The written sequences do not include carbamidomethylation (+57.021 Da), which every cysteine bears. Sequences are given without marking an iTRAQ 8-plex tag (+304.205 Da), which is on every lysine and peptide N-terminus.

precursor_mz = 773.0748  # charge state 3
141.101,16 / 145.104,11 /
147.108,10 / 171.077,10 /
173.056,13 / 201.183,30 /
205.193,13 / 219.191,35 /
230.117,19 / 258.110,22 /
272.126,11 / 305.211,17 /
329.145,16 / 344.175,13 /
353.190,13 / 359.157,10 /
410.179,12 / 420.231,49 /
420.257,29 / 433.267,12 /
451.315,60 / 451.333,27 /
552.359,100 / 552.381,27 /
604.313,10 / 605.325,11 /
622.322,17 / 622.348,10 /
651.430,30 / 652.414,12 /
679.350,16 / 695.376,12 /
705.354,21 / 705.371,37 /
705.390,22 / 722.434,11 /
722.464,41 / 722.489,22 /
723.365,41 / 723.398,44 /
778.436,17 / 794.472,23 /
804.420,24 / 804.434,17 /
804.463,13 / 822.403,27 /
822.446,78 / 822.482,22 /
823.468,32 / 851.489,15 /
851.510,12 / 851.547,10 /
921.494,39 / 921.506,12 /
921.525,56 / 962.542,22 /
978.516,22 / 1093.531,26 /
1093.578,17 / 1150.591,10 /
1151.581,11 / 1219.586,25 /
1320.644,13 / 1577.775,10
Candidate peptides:
#1 DTTTVVGDGSTQEAVTK, probability 99%
Modifications: only the fixed ones
Elemental formula: C83[13C]14H165N25[15N]2O37
Precursor mass error: -10.5 ppm
Share of listed intensity explained: 48%
Bonds covered: 13 of 16
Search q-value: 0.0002
Source protein: RuBisCO large subunit-binding protein subunit beta (Ahy_B08g091745, A0A444Y2S5)
Protein's organism: Arachis hypogaea
Residues the ladder does not order: S10-Q12
Labelled peaks:
141.101,16 "?" / 145.104,11 "?" /
147.108,10 "?" / 171.077,10 "?" /
173.056,13 "?" / 201.183,30 "?" /
205.193,13 "?" / 219.191,35 "?" /
230.117,19 "?" / 258.110,22 "?" /
272.126,11 "?" / 305.211,17 "tag ion" /
329.145,16 "internal QEA" / 344.175,13 "?" /
353.190,13 "?" / 359.157,10 "internal TQE" /
410.179,12 "?" / 420.231,49 "b1" /
420.257,29 "?" / 433.267,12 "?" /
451.315,60 "y1" / 451.333,27 "?" /
552.359,100 "y2" / 552.381,27 "?" /
604.313,10 "b3-H2O" / 605.325,11 "?" /
622.322,17 "b3" / 622.348,10 "?" /
651.430,30 "y3" / 652.414,12 "?" /
679.350,16 "?" / 695.376,12 "?" /
705.354,21 "?" / 705.371,37 "b4-H2O" /
705.390,22 "?" / 722.434,11 "?" /
722.464,41 "y4" / 722.489,22 "?" /
723.365,41 "b4" / 723.398,44 "?" /
778.436,17 "?" / 794.472,23 "?" /
804.420,24 "?" / 804.434,17 "b5-H2O" /
804.463,13 "?" / 822.403,27 "?" /
822.446,78 "b5" / 822.482,22 "?" /
823.468,32 "?" / 851.489,15 "?" /
851.510,12 "y5" / 851.547,10 "?" /
921.494,39 "?" / 921.506,12 "?" /
921.525,56 "b6" / 962.542,22 "y6-NH3" /
978.516,22 "b7" / 1093.531,26 "?" /
1093.578,17 "b8" / 1150.591,10 "b9" /
1151.581,11 "?" / 1219.586,25 "b10-H2O" /
1320.644,13 "b11-H2O" / 1577.775,10 "b13-H2O"

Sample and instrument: The sample analysed here came from Arachis hypogaea. Sample conditions: run type: fraction series; material: shell; extract: high-pH reversed-phase peptide fraction; itraq channels: mixed treatment conditions. Protein digestion was performed with trypsin. Acquisition instrument: TripleTOF 5600.